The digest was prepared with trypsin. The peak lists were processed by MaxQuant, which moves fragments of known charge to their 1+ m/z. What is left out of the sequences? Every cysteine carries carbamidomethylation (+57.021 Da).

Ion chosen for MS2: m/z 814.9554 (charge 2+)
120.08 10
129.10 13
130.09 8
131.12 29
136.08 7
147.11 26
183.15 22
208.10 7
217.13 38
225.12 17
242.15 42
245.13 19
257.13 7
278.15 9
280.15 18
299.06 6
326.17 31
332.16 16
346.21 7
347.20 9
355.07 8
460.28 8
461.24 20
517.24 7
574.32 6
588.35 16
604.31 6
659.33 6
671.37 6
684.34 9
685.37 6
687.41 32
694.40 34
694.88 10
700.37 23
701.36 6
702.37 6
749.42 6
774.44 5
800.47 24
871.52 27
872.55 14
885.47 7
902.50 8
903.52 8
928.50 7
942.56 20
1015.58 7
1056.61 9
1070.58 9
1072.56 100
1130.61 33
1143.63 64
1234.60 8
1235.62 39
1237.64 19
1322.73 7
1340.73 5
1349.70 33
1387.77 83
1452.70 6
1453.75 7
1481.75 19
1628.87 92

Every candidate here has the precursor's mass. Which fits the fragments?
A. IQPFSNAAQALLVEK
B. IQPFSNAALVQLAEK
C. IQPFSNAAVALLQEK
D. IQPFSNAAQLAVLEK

B
For the b and y ions, the match counts are 8 for A, 12 for B, 9 for C and 9 for D.

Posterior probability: 99%
Peak assignments: F immonium (120.08) | y(1)-H2O (129.10) | y(1)-NH3 (130.09) | y(1) (147.11) | b(2)-NH3 (225.12) | b(2) (242.15) | internal NAA (257.13) | internal PFS (332.16) | y(3) (347.20) | y(4) (460.28) | internal PFSNA (517.24) | y(5) (588.35) | y(13)-H2O++ (685.37) | y(6) (687.41) | y(14)-H2O++ (749.42) | y(7) (800.47) | y(8) (871.52) | y(9) (942.56) | y(10) (1056.61) | y(11) (1143.63) | y(13) (1387.77)